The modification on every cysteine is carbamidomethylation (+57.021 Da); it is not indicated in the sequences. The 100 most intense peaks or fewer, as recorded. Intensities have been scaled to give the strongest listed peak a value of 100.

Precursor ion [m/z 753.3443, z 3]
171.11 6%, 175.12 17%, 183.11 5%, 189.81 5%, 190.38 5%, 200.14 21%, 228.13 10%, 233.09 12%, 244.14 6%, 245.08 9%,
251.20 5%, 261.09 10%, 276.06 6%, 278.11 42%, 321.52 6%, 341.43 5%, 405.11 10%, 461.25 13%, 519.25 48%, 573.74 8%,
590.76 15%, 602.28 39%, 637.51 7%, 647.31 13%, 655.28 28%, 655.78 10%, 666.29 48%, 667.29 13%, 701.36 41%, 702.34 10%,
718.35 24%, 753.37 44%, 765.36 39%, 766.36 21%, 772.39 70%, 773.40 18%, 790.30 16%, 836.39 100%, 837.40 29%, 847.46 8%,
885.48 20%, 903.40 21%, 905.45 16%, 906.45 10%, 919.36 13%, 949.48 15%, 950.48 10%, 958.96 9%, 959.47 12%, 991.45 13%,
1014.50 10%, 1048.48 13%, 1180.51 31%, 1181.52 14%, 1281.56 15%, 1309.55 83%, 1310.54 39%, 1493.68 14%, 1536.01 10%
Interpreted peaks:
175.12  y1
519.25  y4
666.29  y5
765.36  y6
836.39  y7
949.48  y8
278.11  b2
905.45  b7
1180.51  b9
590.76  b9(2+)
1309.55  b10
655.28  b10(2+)
1493.68  b12
602.28  y5-CH4SO
701.36  y6-CH4SO
772.39  y7-CH4SO
885.48  y8-CH4SO
261.09  b2-NH3
1281.56  a10
171.11  internal-AV
200.14  internal-NL-CO
228.13  internal-NL
245.08  internal-DE
276.06  internal-CD
405.11  internal-ECD
655.78  b10(2+) 13C
667.29  y5 13C
766.36  y6 13C
773.40  y7-CH4SO 13C
906.45  b7 13C
950.48  y8 13C
1181.52  b9 13C
Likeliest peptide: YNLTRQECDEIAVM[Oxidation]SQER (99%)
Mods: oxidation on M14
Theoretical neutral mass: 2257.0103 Da
Error: +0.3 ppm
Share of listed intensity explained: 70%
Source protein: Acetyl-CoA acetyltransferase (HMP0721_1667, E6MHW2)
Protein positions: 174-191

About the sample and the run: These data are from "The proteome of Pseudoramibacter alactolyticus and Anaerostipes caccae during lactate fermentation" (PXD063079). Species in the dataset: Anaerostipes caccae and Pseudoramibacter alactolyticus. Experimental condition: material: cells; time: mid-exponential phase. The proteins underwent trypsin digestion. Acquisition details: instrument Q Exactive, fragmentation HCD.